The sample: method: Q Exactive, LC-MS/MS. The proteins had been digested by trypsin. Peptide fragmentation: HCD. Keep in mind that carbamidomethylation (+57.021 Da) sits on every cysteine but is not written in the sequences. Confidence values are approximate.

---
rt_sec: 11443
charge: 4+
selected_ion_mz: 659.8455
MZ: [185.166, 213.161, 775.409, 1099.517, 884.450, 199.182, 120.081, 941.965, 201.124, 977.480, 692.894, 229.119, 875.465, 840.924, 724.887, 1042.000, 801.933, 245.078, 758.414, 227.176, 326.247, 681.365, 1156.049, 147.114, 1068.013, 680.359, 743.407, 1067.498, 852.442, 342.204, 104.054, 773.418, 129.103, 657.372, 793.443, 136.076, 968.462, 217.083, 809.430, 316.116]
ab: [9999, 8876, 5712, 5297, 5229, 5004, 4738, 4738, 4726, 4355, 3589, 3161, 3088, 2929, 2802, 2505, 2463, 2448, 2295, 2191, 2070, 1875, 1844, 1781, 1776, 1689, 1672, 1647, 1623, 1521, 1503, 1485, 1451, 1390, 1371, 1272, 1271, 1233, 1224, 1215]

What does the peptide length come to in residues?
A total of 24 residues.

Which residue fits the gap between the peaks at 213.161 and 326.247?
The difference is 113.086, which corresponds to leucine or isoleucine (L/I), residue mass 113.084.

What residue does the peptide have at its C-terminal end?
Residue: lysine (K).

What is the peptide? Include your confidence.
1) IVILDEADSMTSAAQAALRRTM(+15.99)EK - 0.99

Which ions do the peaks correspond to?
  147.114 y1
  681.365 y12++
  724.887 y13++
  775.409 y14++
  840.924 y15++
  884.450 y16++
  941.965 y17++
  977.480 y18++
  1042.000 y19++
  1099.517 y20++
  1156.049 y21++
  213.161 b2
  326.247 b3
  129.103 y1-H2O
  743.407 y14-CH4SO++
  968.462 y18-H2O++
  185.166 a2
  199.182 int IL-CO
  201.124 int LD-CO
  217.083 int DE-CO
  227.176 int IL
  229.119 int LD
  245.078 int DE
  316.116 int DEA
  342.204 int ILD
  104.054 imm M